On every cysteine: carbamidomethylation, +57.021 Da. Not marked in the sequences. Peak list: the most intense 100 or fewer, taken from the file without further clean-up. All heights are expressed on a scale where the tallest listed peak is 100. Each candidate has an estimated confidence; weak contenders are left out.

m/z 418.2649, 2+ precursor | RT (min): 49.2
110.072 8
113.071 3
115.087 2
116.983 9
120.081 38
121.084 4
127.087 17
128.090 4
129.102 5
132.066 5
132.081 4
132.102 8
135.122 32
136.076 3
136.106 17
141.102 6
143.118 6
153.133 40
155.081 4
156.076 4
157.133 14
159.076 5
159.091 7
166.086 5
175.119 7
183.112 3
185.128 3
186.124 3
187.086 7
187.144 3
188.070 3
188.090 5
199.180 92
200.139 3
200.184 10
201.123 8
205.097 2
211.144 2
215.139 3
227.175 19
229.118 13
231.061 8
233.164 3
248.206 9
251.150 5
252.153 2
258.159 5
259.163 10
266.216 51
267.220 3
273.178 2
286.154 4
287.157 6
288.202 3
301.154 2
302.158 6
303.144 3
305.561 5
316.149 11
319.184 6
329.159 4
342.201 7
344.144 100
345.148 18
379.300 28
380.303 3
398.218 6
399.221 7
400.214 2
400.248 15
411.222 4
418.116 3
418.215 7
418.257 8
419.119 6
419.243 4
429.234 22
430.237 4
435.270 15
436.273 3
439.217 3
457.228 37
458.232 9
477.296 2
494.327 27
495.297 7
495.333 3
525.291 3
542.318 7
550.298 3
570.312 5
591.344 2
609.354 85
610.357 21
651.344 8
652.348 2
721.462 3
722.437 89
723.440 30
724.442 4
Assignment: LLDDK[Label:13C(6)]IL
Probability correct: 0.50
Close rivals: ILDDK[Label:13C(6)]LI (0.50)
Precursor neutral mass: 834.515 Da
Assigned peaks under the best match: 132.102 y1 | 379.300 y3 | 494.327 y4 | 609.354 y5 | 722.437 y6 | 227.175 b2 | 342.201 b3 | 457.228 b4 | 591.344 b5 | 477.296 y4-NH3 | 439.217 b4-H2O | 199.180 a2 | 429.234 a4 | 344.144 internal-LDD | 200.184 a2 13C | 345.148 internal-LDD 13C | 380.303 y3 13C | 430.237 a4 13C | 458.232 b4 13C | 495.333 y4 13C | 610.357 y5 13C | 723.440 y6 13C | 724.442 y6 13C2

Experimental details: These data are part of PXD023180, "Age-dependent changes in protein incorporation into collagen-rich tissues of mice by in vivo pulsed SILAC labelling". Organism(s): Mus musculus. Digest: trypsin. Spectra were acquired by HCD fragmentation.